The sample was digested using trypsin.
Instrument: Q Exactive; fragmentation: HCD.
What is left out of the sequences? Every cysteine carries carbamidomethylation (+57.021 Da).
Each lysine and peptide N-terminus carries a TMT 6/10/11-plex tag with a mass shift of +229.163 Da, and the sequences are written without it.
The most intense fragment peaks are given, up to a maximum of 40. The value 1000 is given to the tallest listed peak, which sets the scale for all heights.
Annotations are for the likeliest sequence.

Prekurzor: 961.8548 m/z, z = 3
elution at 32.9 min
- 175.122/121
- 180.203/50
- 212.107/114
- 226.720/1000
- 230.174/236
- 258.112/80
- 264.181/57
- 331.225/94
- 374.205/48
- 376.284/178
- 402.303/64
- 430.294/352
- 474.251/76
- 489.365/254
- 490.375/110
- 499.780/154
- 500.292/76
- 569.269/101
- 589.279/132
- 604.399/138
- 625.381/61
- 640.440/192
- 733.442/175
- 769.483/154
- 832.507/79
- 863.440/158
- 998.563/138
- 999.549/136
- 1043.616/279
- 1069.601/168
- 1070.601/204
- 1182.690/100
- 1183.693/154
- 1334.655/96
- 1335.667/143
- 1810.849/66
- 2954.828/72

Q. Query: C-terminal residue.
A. Lysine, symbol K.

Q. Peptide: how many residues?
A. Peptide length = 22 residues.

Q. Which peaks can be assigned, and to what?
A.
  376.284 y1
  489.365 y2
  604.399 y3
  733.442 y4
  832.507 y5
  1043.616 y7
  331.225 b1
  430.294 b2
  640.440 b4
  769.483 b5
  998.563 b7
  1069.601 b8
  1182.690 b9
  402.303 a2
  212.107 internal-NP
  258.112 internal-QE
  569.269 internal-PLEND
  230.174 cleaved tag
  490.375 y2 13C
  999.549 b7 13C
  1070.601 b8 13C

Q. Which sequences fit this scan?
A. TVPLENDALQETGENPNVEDLK
Conf.: very high

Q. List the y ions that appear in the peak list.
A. y1, y2, y3, y4, y5 and y7.

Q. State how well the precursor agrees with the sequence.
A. +17.7 ppm, based on a calculated m/z of 961.8378.

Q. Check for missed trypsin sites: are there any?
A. No site was missed.